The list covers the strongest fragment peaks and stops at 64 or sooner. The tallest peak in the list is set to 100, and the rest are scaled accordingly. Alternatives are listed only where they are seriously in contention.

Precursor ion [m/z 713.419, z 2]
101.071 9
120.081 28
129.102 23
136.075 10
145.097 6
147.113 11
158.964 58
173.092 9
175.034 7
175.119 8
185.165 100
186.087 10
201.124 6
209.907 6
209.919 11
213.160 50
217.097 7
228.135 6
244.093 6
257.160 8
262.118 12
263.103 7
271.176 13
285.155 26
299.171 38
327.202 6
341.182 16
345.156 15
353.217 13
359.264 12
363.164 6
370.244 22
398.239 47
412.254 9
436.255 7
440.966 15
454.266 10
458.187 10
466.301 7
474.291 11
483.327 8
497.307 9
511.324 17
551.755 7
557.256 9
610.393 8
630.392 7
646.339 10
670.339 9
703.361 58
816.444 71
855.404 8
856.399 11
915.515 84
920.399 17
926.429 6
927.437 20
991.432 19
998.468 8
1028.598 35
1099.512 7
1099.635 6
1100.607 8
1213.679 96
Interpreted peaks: y(1) = 147.113, y(3) = 359.264, y(4) = 474.291, y(6) = 646.339, y(7) = 703.361, y(8) = 816.444, y(9) = 915.515, y(10) = 1028.598, y(11) = 1099.635, y(13) = 1213.679, b(2) = 213.160, b(4) = 327.202, b(5) = 398.239, b(6) = 511.324, b(7) = 610.393, y(1)-H2O = 129.102, a(2) = 185.165, a(5) = 370.244, a(6) = 483.327, int. GGA = 186.087, int. LGG = 228.135, int. VGGA = 285.155, int. GGAI = 299.171
Match: IVGGAIVLGGDDIVK
Estimated confidence: 0.99
Not ruled out: nothing close
Modifications: none
Elemental formula: C64H112N16O20
Calculated mass: 1424.8239 Da
Share of listed intensity explained: 62%
Backbone bonds with an ion: 10 of 14
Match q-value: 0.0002
Source protein: Peptide/opine/nickel ABC uptake transporter, putative ATP-binding protein (oppD, A0A060HCS9)
Precursor neutral mass: 1424.823 Da
Stretches of unproven order: I1-V2, G10-D11, I13-V14

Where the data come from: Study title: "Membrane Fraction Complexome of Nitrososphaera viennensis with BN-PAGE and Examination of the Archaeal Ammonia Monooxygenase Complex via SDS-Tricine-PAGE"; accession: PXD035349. The sample comes from Nitrososphaera viennensis EN76. Recorded for this sample: strain: EN76; material: membrane fraction; medium: freshwater medium with ammonium chloride and pyruvate; setting: continuous bioreactor culture; extract: n-dodecyl-beta-D-maltoside solubilised membrane proteins, gel bands. Proteolysis: trypsin. Tandem mass spectra were obtained on Q Exactive HF. These are deconvoluted peaks, so an ion of higher charge, the precursor included, can appear at its 1+ m/z.